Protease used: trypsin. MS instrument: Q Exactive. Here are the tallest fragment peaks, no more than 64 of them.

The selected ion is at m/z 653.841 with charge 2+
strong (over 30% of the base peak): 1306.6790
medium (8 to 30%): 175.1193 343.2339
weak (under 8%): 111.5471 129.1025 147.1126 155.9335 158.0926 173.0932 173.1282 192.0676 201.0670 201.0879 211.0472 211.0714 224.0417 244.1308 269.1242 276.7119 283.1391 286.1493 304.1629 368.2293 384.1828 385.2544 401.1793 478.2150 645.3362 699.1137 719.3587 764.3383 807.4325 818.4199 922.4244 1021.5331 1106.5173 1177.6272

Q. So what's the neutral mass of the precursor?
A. Mass (neutral) 1305.667 Da, computed as (m/z − 1.00728) × 2.

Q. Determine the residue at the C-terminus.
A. Arginine, R.

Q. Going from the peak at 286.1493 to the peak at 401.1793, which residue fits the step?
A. The spacing comes out at 115.0300. That corresponds to aspartate (D), residue mass 115.0269.

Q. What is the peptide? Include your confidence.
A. {"ERDVTYSAPLR": 0.99}

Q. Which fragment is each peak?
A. 158.0926 y1-NH3; 175.1193 y1; 269.1242 b2-NH3; 286.1493 b2; 368.2293 y3-NH3; 385.2544 y3; 401.1793 b3; 807.4325 y7; 922.4244 b8; 1021.5331 y9; 1177.6272 y10; 1306.6790 parent

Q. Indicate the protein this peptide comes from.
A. DNA-directed RNA polymerase subunit beta (rpoB, P37870), residues 83 to 93.

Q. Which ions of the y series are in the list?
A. y1, y3, y7, y9 and y10.

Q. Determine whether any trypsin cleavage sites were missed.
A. 1 missed: after R2.

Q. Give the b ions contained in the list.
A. b2, b3 and b8.